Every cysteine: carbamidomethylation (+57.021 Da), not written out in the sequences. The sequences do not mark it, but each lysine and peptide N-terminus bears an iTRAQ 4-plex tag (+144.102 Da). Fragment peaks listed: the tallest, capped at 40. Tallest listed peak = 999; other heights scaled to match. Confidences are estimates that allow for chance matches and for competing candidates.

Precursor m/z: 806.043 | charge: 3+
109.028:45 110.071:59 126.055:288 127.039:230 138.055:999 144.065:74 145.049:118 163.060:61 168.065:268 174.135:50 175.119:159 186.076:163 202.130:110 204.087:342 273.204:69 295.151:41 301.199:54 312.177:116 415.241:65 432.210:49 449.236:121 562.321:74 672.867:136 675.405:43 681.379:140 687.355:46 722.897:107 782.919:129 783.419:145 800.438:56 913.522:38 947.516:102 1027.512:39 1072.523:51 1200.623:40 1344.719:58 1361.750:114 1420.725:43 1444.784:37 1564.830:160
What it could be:
1. GVN(HexNAc2Hex4)GSQLLHHR [very likely]
Theoretical neutral mass: 2415.1146 Da | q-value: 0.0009 | From protein: Sperm-associated antigen 11B (Spag11b, Q3UW43) | Protein positions: 47-57 | Protein's organism: Mus musculus | Residues the ladder does not order: G4-Q6
Ion assignments:
| m/z | ion |
|---|---|
| 175.12 | y(1) |
| 312.18 | y(2) |
| 449.24 | y(3) |
| 562.32 | y(4) |
| 675.41 | y(5) |
| 947.52 | y(8) |
| 202.13 | b(1) |
| 301.20 | b(2) |
| 415.24 | b(3) |
| 687.36 | b(6) |
| 800.44 | b(7) |
| 913.52 | b(8) |
| 295.15 | y(2)-NH3 |
| 432.21 | y(3)-NH3 |
| 783.42 | b(7)-NH3 |
| 174.14 | a(1) |
| 273.20 | a(2) |
| 138.06 | ox HexNAc fragment |
| 144.07 | ox HexNAc fragment |
| 168.07 | ox HexNAc-2H2O |
| 186.08 | ox HexNAc-H2O |
| 204.09 | ox HexNAc |
| 681.38 | Y0^2 |
| 782.92 | Y1^2 |
| 1361.75 | Y0 |
| 1564.83 | Y1 |
| 110.07 | Imm-H |

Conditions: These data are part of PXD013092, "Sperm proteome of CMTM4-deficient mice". The biological source of the sample is Mus musculus. Experimental condition: material: sperm; itraq mix: Cmtm4 knockout and wild type. Protease used: trypsin. Instrument used: Q Exactive.